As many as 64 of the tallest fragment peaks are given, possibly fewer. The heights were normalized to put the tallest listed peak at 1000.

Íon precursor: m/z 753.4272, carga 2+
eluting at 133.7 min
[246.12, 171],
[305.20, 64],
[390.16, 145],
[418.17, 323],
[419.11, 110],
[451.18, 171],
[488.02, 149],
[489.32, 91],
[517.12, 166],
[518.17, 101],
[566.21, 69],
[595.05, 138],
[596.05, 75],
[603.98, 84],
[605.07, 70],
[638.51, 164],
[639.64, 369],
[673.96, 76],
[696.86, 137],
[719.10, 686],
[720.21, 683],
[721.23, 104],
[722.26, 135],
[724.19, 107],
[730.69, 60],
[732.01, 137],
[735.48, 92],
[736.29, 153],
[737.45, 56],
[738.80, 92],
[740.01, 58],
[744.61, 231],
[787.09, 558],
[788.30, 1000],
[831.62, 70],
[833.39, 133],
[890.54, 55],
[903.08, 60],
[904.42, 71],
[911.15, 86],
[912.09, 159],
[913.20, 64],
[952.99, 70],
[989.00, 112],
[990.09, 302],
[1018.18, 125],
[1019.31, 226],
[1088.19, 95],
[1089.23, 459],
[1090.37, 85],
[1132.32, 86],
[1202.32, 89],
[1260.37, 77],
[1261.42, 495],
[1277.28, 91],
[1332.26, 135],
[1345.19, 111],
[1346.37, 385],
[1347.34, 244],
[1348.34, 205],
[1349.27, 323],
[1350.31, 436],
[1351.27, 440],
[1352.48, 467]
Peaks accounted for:
719.10	b4
787.09	y7
418.17	b1
246.12	y2
517.12	b2
488.02	y4
390.16	a1
1018.18	b7
419.11	b1 13C
1088.19	y10
489.32	a2
603.98	b3
1260.37	b9
673.96	y6
Call: [TMTpro]-LVSDIGELEAR - 98%
Modified residues: a TMTpro tag on the N-terminus
Mass error: -1.5 ppm
Matched intensity: 23%
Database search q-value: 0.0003
Precursor neutral mass: 1504.840 Da

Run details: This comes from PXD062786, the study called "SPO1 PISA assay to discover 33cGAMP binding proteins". Sample origin: Bacillus phage SPO1. Recorded for this sample: material: phage-infected cell lysate; extract: soluble protein after heat treatment (PISA); multiplexed conditions: buffer control, 3′3′-cGAMP 200 µM, 3′3′-cGG 200 µM; heat gradient 48–58 °C. Proteins were proteolysed with trypsin. Instrument: Orbitrap Eclipse; fragmentation: CID. Fragment masses are of low resolution, good to about 0.5 m/z.